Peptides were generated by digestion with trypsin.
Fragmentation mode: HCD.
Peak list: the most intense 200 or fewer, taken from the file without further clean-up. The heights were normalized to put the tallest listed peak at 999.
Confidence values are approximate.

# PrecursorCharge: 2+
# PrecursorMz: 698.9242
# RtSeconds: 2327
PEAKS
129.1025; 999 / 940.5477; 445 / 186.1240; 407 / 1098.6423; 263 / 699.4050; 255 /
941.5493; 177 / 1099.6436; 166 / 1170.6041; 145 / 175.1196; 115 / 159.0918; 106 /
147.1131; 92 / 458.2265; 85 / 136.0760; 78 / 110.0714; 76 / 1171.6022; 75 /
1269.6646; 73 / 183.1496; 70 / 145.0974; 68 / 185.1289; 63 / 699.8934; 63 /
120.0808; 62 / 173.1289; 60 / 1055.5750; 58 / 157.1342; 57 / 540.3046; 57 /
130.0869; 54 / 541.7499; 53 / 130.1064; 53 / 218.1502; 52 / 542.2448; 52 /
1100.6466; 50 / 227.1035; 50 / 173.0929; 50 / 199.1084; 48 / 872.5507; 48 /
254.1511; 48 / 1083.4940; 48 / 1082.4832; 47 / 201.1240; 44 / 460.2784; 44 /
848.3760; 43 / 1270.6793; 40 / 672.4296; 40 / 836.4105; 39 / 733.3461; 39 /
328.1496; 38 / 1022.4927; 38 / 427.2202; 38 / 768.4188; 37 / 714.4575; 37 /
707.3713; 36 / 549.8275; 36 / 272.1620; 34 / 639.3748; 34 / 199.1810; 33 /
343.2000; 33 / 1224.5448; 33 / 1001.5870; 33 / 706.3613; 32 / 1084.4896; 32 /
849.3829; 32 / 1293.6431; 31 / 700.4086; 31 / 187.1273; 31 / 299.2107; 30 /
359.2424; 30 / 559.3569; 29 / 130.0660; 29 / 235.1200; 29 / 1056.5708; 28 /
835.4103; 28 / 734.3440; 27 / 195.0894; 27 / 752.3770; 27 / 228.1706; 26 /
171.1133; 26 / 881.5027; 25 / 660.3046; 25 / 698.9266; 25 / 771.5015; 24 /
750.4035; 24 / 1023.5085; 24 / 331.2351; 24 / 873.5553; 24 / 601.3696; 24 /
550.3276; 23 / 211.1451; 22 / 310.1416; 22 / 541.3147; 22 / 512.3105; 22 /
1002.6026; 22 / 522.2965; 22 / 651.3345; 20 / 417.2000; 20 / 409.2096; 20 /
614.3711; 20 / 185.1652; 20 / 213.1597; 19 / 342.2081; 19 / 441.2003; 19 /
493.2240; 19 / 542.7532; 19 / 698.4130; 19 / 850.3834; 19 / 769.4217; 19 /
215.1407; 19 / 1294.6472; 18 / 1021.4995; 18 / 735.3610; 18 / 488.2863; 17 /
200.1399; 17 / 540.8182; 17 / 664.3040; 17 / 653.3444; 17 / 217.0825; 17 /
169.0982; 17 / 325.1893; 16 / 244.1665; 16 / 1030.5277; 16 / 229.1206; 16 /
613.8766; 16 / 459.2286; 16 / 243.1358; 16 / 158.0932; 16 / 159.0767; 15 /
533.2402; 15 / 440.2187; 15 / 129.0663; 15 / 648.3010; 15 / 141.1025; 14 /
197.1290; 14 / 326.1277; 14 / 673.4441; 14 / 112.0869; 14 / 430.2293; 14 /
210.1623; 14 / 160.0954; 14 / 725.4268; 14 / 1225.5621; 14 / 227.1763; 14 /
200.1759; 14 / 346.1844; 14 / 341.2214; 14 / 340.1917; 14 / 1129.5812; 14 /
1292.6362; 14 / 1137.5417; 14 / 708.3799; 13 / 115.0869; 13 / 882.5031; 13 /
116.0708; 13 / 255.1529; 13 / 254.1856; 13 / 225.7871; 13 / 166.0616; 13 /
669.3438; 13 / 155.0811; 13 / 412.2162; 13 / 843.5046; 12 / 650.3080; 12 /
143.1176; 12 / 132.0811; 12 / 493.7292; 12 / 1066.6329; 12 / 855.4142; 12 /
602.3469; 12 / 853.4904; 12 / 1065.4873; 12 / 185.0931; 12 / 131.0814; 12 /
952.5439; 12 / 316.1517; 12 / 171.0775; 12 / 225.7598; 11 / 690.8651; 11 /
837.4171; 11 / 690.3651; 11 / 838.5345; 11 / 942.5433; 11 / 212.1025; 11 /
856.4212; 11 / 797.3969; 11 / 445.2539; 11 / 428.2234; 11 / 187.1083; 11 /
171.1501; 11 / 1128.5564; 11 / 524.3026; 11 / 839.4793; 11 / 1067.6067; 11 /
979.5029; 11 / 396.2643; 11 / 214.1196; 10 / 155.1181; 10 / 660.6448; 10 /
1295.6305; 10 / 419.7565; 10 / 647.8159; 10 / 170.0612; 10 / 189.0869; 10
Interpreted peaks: y(1) at 147.1131 | y(2) at 218.1502 | y(3) at 331.2351 | y(4) at 460.2784 | y(6) at 672.4296 | y(7) at 771.5015 | y(8) at 872.5507 | y(9) at 1001.5870 | y(10) at 1098.6423 | y(10)^2 at 549.8275 | y(11)^2 at 613.8766 | b(2) at 171.1133 | b(3) at 299.2107 | b(4) at 396.2643 | b(7) at 725.4268 | b(8)^2 at 419.7565 | y(1)-H2O at 129.1025 | y(1)-NH3 at 130.0869 | y(2)-H2O at 200.1399 | y(2)-NH3 at 201.1240 | y(10)-H2O^2 at 540.8182 | y(10)-NH3^2 at 541.3147 | a(2) at 143.1176 | precursor^2 at 698.9266 | y(1)-H2O isotope at 130.1064 | y(10)^2 isotope at 550.3276 | y(8) isotope at 873.5553 | y(10) isotope at 1099.6436 | y(10) 2nd isotope at 1100.6466
Putative peptide: IGKPETVLVELAK
Certainty: 0.50
Other contenders: IGKPETVLVEIAK, 0.50
Mass alone cannot separate the I and L versions.
Neutral mass: 1395.834 Da
Further peaks fit a co-eluting peptide: KVDDPELLEAIR/2 at m/z 699.39, with y(1) at 175.1196 | b(2) at 228.1706 | b(3) at 343.2000 | y(3) at 359.2424 | b(4) at 458.2265 | y(4) at 488.2863 | y(5) at 601.3696 | y(6) at 714.4575 | y(8) at 940.5477 | y(9) at 1055.5750 | y(10) at 1170.6041 | y(11) at 1269.6646